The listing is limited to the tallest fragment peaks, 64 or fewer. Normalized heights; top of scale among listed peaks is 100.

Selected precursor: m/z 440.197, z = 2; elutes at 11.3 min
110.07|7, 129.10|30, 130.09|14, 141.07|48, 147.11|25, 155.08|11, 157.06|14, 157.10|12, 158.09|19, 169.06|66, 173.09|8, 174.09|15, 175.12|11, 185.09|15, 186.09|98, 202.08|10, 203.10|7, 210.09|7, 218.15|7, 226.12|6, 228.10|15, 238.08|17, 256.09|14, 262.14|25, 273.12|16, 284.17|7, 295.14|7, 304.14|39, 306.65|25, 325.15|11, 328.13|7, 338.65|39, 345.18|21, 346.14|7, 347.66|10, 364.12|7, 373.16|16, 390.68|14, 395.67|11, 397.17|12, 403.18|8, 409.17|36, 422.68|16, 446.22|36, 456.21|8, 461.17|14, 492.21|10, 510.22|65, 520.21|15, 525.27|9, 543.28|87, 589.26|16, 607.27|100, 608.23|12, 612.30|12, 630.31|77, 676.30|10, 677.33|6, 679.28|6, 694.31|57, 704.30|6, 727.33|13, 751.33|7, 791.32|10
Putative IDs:
1. ANSPTM(ox)DK 99%
Modified residues: oxidation on M6 | Calculated monoisotopic mass: 878.3804 Da | Observed mass: 878.379 Da
Explained peaks:
129.10  y1-H2O
130.09  y1-NH3
147.11  y1
157.10  int. SP-CO
158.09  a2
169.06  b2-NH3
174.09  int. NS-CO
185.09  int. SP
186.09  b2
202.08  int. NS
256.09  b3-NH3
262.14  y2
273.12  b3
295.14  y5-H2O++
304.14  y5++
328.13  int. PTM(ox)-H2O
338.65  y6-H2O++
345.18  y3-CH4SO
346.14  int. PTM(ox)
347.66  y6++
364.12  int. TM(ox)D
395.67  y7-H2O++
409.17  y3
446.22  y4-CH4SO
461.17  int. PTM(ox)D
492.21  y4-H2O
510.22  y4
543.28  y5-CH4SO
589.26  y5-H2O
607.27  y5
630.31  y6-CH4SO
676.30  y6-H2O
694.31  y6
791.32  y7-NH3

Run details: The sample analysed here came from Homo sapiens. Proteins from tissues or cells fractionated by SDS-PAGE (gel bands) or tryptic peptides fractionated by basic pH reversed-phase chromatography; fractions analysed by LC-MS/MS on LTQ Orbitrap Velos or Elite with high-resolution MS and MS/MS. The sample: clinical group: histologically normal; time: adult; material: CD8+ T cells; extract: SDS-PAGE gel protein fractionation; method: gel fractionation, LTQ Orbitrap Elite; fraction: 06. Proteolysis: trypsin. The fragments were produced by HCD.